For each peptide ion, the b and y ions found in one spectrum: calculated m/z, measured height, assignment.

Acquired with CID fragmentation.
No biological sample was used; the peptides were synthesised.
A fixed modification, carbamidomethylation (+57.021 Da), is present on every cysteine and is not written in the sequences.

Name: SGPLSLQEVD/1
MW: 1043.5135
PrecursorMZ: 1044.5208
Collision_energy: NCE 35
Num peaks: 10
442.230 10 b5
490.214 10 y4
555.314 50 b6
603.298 30 y5
683.372 90 b7
690.330 50 y6
812.415 270 b8
900.467 140 y8
911.483 999 b9
957.489 10 y9

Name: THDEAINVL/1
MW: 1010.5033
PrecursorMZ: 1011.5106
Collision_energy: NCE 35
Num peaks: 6
354.141 10 b3
483.183 30 b4
554.221 90 b5
667.305 230 b6
781.348 170 b7
880.416 999 b8

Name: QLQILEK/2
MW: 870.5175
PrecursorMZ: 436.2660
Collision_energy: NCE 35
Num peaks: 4
276.155 400 y2
389.239 999 y3
502.324 599 y4
630.382 300 y5

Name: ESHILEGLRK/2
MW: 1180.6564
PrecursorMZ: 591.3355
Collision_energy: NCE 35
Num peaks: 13
303.214 118 y2
354.141 294 b3
467.225 294 b4
473.319 470 y4
483.298 999 y8^2
518.283 646 b9^2
526.814 764 y9^2
580.309 176 b5
602.362 411 y5
709.352 176 b6
715.446 999 y6
828.530 470 y7
1035.558 118 b9

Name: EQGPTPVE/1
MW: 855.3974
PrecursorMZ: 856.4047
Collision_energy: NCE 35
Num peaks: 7
344.182 611 y3
445.229 30 y4
513.230 164 b5
542.282 164 y5
599.304 999 y6
709.352 716 b7
727.362 15 y7

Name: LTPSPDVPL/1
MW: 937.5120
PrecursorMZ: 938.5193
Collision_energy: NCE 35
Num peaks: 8
312.192 30 b3
496.277 220 b5
540.303 110 y5
611.304 20 b6
710.372 999 b7
724.388 539 y7
807.425 60 b8
825.435 20 y8

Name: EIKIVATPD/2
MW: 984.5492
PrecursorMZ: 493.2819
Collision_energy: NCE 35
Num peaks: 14
231.098 979 y2
243.134 20 b2
332.145 360 y3
371.229 30 b3
372.219 20 y7^2
403.182 120 y4
426.763 50 b8^2
484.313 999 b4
502.251 20 y5
583.381 60 b5
615.335 40 y6
654.419 80 b6
743.430 50 y7
755.466 360 b7

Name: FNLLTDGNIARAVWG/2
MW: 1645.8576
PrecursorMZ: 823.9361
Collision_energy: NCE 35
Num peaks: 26
262.119 150 y2
361.187 20 y3
375.203 30 b3
432.224 10 y4
488.287 20 b4
588.325 90 y5
589.334 30 b5
608.328 70 b11^2
636.838 90 y12^2
643.846 599 b12^2
659.362 100 y6
693.380 609 y13^2
704.361 50 b6
750.402 30 y14^2
772.446 200 y7
786.420 999 b14^2
886.489 10 y8
943.511 70 y9
988.510 50 b9
1058.538 40 y10
1059.547 60 b10
1159.585 90 y11
1215.648 90 b11
1272.670 20 y12
1286.685 90 b12
1385.754 779 y13

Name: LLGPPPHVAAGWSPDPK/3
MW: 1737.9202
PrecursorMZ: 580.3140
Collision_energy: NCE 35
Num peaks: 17
227.175 80 b2
228.626 10 y4^2
244.166 60 y2
284.197 10 b3
441.763 10 b9^2
477.282 10 b10^2
505.793 20 b11^2
543.277 20 y5
598.832 10 b12^2
642.348 20 b13^2
679.846 10 y13^2
728.373 80 y14^2
729.357 30 y6
748.388 90 b15^2
756.883 999 y15^2
786.378 10 y7
813.425 40 y16^2

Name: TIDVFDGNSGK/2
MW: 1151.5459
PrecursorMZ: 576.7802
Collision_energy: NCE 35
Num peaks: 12
215.139 210 b2
291.166 20 y3
330.166 200 b3
405.209 10 y4
429.234 190 b4
462.231 110 y5
469.714 20 y9^2
526.256 10 y10^2
691.330 40 b6
724.326 519 y7
823.394 130 y8
938.421 999 y9

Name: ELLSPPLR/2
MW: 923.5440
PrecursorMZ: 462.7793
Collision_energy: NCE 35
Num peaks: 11
241.658 50 y4^2
243.134 70 b2
285.174 20 y5^2
341.716 40 y6^2
356.218 70 b3
385.256 20 y3
398.258 20 y7^2
443.250 80 b4
482.309 999 y4
569.341 260 y5
682.425 130 y6

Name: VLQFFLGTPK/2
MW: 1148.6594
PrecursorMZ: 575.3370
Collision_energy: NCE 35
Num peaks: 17
213.160 200 b2
244.166 250 y2
341.218 290 b3
345.213 859 y3
402.235 360 y4
469.261 899 y8^2
488.287 130 b4
515.319 200 y5
525.803 170 y9^2
635.355 130 b5
662.387 330 y6
748.439 340 b6
805.461 869 b7
809.456 999 y7
906.508 360 b8
937.514 999 y8
1050.598 30 y9

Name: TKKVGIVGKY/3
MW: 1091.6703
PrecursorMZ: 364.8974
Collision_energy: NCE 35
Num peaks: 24
155.592 10 y2^2
182.081 340 y1
229.160 20 b4^2
230.150 190 b2
233.637 240 y4^2
257.671 20 b5^2
290.179 50 y5^2
310.176 60 y2
314.213 350 b6^2
367.198 260 y3
368.224 80 y7^2
392.258 30 b8^2
432.271 999 y8^2
456.305 599 b9^2
457.313 390 b4
466.266 869 y4
496.319 589 y9^2
514.335 60 b5
579.350 40 y5
627.419 140 b6
636.372 80 y6
726.487 70 b7
735.440 40 y7
783.509 40 b8

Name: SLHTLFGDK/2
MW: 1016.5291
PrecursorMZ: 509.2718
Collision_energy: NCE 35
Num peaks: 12
201.123 20 b2
319.161 30 y3
338.182 80 b3
409.214 999 y7^2
439.230 30 b4
466.230 90 y4
552.314 20 b5
579.314 70 y5
680.361 270 y6
699.382 20 b6
817.420 160 y7
871.431 40 b8